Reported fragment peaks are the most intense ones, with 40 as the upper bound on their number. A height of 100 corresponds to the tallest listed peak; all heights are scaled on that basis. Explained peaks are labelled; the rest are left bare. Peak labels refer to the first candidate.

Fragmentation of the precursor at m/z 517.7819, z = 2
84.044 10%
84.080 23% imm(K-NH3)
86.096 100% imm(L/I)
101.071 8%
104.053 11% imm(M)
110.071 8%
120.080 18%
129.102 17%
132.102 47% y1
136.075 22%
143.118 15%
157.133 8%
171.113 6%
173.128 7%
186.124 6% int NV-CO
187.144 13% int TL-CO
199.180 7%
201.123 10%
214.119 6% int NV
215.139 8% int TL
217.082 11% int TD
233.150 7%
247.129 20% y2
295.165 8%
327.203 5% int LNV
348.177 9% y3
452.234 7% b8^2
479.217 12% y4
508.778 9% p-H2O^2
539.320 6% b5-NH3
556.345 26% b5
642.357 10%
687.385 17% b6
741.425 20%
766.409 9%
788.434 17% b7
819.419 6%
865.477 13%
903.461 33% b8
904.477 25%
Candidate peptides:
#1 KTLNVMTDL: 99%
Elemental formula: C44H79N11O15S
Theoretical neutral mass: 1033.5478 Da
Precursor mass error: +1.4 ppm
Backbone bonds with an ion: 4 of 8
From protein: Transmembrane protein 18 (TMEM18, Q96B42)
Protein positions: 115-123
Protein's organism: Homo sapiens
Neutral mass: 1033.549 Da
Order not shown by the fragments: K1-V5

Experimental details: The sample is from Homo sapiens. Sample details: run type: fraction series; strain: SK-N-MC expressing HLA-A*02:01; material: cells; health: Ewing sarcoma; treatment: interferon gamma; dose: 100 IU/mL; time: 24 h; extract: HLA class I peptides (bb7.2 immunoprecipitation); fraction: 2. The analysis was done without digesting the sample with a protease. Which instrument and fragmentation? Orbitrap Fusion and HCD.